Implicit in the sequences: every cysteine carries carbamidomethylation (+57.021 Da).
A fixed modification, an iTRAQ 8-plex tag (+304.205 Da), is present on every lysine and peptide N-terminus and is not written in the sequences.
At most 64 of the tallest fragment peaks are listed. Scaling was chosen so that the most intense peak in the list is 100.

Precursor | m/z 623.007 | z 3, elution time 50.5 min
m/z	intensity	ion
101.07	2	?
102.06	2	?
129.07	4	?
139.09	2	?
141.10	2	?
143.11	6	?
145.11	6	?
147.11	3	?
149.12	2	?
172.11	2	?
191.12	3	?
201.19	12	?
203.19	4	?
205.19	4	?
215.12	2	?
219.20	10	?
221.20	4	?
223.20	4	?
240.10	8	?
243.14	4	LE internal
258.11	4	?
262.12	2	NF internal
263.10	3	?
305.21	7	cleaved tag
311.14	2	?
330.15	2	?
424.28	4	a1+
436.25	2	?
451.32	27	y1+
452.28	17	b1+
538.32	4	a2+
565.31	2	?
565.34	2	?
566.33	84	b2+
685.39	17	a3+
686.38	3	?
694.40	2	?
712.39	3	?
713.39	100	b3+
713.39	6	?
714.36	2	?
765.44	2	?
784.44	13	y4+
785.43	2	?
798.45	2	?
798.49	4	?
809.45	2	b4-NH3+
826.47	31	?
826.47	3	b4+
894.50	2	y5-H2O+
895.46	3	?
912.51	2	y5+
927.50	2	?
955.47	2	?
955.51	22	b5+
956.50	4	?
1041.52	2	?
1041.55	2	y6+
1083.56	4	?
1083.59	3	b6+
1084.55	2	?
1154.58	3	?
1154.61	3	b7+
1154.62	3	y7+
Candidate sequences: {"FNFLEQAFDK": "very high"}
Chemical formula: C74[13C]14H131N19[15N]2O23
Backbone bonds with an ion: 8 of 9
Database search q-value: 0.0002
Protein: BTB domain-containing protein (KCTD12, A0ABI7WJX0)
Protein positions: 276-285
Order not fixed by the main ion series: F8-D9

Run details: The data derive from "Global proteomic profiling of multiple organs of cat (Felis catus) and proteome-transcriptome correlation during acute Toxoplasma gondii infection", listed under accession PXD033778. The analysed material came from Felis catus. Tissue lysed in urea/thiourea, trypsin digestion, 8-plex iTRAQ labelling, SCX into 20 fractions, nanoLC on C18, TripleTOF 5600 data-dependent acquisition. Experimental condition: time: 7 days post-infection. The digestion used trypsin. Instrument: TripleTOF 5600.